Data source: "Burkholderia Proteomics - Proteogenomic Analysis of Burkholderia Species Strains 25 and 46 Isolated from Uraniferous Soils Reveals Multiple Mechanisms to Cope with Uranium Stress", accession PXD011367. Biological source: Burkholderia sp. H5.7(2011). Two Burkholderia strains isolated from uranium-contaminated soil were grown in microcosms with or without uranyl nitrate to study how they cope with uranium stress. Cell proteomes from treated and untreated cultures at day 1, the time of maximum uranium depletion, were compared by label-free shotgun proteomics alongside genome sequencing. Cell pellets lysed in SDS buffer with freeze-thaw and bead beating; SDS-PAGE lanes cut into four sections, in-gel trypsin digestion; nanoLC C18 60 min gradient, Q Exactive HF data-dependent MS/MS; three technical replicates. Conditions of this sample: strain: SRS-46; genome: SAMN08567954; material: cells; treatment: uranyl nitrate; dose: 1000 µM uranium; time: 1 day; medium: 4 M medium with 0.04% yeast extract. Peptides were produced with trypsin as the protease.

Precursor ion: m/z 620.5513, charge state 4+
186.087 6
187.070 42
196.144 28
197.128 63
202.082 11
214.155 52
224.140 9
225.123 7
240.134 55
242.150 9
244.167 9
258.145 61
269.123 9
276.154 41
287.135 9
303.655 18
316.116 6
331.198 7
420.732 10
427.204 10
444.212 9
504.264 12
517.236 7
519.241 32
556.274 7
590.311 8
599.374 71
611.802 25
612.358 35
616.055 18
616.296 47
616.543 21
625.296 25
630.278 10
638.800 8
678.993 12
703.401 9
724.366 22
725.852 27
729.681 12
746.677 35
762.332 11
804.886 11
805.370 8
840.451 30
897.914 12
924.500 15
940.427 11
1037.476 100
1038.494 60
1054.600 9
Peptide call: QIGEEKADGTGVEKPGDYTLDEK
How sure: fairly confident
Chemical formula: C105H167N27O42
Theoretical neutral mass: 2478.1762 Da
Precursor error: -0.0 ppm
Assigned peaks: {"187.070": "int. GE", "214.155": "a2", "224.140": "b2-18", "225.123": "b2-17", "242.150": "b2", "258.145": "y2-18", "276.154": "y2", "427.204": "b8-18(2+)", "504.264": "y4", "519.241": "y9(2+)", "616.055": "precursor-18(4+)", "616.296": "precursor-17(4+)", "616.543": "precursor-17(4+)+i", "638.800": "y11-18(2+)", "725.852": "y13(2+)", "746.677": "y21(3+)", "804.886": "y15(2+)", "897.914": "y17(2+)", "940.427": "y8", "1037.476": "y9"}
Probable co-eluting peptide: NATIHLLSGGEK, 2+, precursor 620.34. Ions: b2 186.087, b3 287.135, y6 590.311, y7 703.401, y8 840.451